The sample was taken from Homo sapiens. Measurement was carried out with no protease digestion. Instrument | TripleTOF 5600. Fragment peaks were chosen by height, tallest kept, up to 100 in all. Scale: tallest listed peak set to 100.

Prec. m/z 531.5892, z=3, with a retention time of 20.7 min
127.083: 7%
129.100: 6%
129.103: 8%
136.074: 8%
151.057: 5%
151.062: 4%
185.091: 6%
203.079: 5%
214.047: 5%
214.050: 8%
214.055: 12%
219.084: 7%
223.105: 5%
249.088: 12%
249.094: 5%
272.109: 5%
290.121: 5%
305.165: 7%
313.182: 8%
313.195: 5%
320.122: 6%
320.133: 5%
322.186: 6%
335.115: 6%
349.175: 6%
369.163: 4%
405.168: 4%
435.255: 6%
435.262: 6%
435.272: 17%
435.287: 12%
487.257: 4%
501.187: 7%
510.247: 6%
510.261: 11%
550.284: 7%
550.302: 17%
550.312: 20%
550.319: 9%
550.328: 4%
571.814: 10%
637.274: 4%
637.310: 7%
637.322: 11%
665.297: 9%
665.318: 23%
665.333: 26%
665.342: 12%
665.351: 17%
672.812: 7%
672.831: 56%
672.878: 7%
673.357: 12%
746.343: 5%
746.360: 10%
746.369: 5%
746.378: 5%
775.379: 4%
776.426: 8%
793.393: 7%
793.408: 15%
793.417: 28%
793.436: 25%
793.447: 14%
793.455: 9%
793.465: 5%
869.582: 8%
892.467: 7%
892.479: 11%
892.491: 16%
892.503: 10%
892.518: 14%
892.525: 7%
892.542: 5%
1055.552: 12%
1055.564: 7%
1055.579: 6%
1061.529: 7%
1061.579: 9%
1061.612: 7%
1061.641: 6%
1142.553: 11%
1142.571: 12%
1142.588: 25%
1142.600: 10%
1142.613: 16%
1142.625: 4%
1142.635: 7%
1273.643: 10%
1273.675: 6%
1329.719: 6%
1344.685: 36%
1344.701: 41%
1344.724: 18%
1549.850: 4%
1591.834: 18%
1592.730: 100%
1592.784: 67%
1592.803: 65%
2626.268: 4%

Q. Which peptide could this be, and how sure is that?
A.
1. TM(+15.99)AMSYVKDDIFR - very strong, 99%

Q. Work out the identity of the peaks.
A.
mz,ion
322.186,y2
435.272,y3
550.302,y4
665.318,y5
793.417,y6
892.491,y7
1055.552,y8
1142.588,y9
571.814,y9++
1273.643,y10
637.310,y10++
1344.685,y11
672.831,y11++
746.360,y12++
249.088,b2
320.122,b3
305.165,y2-NH3
775.379,y6-H2O
185.091,b2-CH4SO
637.274,b6-CH4SO
510.247,precursor-CH4SO+++
1592.730,precursor
272.109,internal AMS-H2O
290.121,internal AMS
136.074,immonium Y

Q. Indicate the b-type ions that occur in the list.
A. b2 and b3.

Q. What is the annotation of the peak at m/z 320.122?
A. m/z 320.122 is labelled b3, which refers to the first 3 residues (TMA), charge 1+.